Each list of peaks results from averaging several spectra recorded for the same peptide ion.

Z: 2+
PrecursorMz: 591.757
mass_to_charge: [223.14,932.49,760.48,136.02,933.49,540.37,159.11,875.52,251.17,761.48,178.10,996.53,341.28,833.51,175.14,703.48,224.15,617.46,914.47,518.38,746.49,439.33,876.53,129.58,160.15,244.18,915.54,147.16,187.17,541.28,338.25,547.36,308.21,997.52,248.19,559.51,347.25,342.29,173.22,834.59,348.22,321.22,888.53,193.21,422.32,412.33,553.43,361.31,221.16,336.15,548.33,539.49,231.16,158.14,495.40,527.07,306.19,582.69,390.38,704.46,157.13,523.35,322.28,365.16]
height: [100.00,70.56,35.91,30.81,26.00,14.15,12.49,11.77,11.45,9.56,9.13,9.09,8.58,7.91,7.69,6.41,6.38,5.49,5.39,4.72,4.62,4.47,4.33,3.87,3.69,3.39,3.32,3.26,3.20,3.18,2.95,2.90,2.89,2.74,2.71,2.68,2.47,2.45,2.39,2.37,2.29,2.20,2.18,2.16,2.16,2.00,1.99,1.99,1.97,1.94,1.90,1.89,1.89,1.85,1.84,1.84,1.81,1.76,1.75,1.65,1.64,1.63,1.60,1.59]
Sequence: SYGDGYTTYR
Probability correct: 99%
Theoretical neutral mass: 1181.4989 Da
Share of listed intensity explained: 70%
Bonds covered: 8 of 9
Stretches of unproven order: S1-Y2
Peak annotations: 136.02 = Y immonium | 175.14 = y1 | 223.14 = a2 | 251.17 = b2 | 308.21 = b3 | 321.22 = y2-NH3 | 338.25 = y2 | 422.32 = y3-NH3 | 439.33 = y3 | 540.37 = y4 | 541.28 = y4 M+1 | 703.48 = y5 | 704.46 = y5 M+1 | 760.48 = y6 | 761.48 = y6 M+1 | 875.52 = y7 | 876.53 = y7 M+1 | 914.47 = y8-H2O | 932.49 = y8 | 933.49 = y8 M+1

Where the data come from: The sample was prepared from Zea mays. Fragmentation: HCD. The fragment scans are low resolution (about ±0.5 m/z).